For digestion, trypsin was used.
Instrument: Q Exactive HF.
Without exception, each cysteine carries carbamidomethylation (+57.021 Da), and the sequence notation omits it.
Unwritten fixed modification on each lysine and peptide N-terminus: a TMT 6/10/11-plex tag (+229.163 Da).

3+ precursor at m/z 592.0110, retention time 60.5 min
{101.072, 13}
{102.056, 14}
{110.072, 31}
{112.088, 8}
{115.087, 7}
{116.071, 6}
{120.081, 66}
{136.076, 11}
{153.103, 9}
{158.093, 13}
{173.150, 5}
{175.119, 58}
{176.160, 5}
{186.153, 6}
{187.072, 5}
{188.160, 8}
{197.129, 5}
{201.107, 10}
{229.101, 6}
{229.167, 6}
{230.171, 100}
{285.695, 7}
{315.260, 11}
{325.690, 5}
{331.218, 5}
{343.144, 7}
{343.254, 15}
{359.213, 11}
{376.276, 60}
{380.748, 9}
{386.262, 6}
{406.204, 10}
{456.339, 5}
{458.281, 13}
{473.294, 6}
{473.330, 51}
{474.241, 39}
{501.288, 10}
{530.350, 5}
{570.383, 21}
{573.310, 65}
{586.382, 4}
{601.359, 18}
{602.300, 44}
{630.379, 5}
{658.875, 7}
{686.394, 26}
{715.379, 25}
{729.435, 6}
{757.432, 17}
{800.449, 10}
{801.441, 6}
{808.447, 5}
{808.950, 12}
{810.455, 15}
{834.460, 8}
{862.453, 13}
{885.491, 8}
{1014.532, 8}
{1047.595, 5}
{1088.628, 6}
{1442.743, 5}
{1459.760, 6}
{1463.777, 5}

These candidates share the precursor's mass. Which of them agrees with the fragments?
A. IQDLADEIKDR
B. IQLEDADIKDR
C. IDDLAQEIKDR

C = IDDLAQEIKDR. The number of matched b and y ions is 6 for A, 5 for B and 13 for C.

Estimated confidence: 99%
Ion assignments: y1 = 175.12 | y4^2 = 380.75 | y7 = 1088.63 | y8^2 = 601.36 | y9^2 = 658.88 | b1 = 343.25 | b2 = 458.28 | b3 = 573.31 | b4 = 686.39 | b5 = 757.43 | b6 = 885.49 | b7 = 1014.53 | b10^2 = 800.45 | y1-17 = 158.09 | y3-17 = 630.38 | a1 = 315.26 | a5 = 729.44 | Imm-Q = 101.07 | Imm-E = 102.06 | Imm-R-17 = 112.09 | intact tag = 230.17